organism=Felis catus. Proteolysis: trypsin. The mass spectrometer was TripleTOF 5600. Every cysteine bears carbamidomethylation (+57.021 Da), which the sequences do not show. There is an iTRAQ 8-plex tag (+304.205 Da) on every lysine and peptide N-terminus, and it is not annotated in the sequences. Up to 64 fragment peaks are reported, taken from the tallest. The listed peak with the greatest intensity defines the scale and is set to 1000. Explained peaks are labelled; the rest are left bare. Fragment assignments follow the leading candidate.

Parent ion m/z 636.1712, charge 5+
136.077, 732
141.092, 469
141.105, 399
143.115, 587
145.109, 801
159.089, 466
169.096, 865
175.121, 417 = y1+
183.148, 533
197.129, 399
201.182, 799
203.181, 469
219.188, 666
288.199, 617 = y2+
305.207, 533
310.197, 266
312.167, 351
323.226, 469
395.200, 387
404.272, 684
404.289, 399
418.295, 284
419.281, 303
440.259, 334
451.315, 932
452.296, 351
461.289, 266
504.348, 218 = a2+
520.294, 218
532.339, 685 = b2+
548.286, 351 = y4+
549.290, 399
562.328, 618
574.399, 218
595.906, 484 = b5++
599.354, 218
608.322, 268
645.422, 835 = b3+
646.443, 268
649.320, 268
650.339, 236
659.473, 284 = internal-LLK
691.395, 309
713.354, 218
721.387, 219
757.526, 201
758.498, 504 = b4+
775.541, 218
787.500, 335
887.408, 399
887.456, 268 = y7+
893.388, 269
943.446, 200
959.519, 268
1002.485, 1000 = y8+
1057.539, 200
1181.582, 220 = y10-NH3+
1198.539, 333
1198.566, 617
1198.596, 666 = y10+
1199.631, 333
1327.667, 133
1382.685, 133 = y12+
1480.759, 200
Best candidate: VQLLKPSIPIPALPVDTHTMEIR (0.90)
Mods: only the fixed ones; Chemical formula: C131[13C]14H246N36[15N]2O38S; Explained intensity: 25%; Cleavages seen: 11 of 22; Protein match: Dopamine beta-hydroxylase (DBH, A0ABI7VSV3); Observed mass: 3175.820 Da; Stretches of unproven order: V1-Q2, P6-P11, A12-L13, P14-V15, T17-T19, M20-E21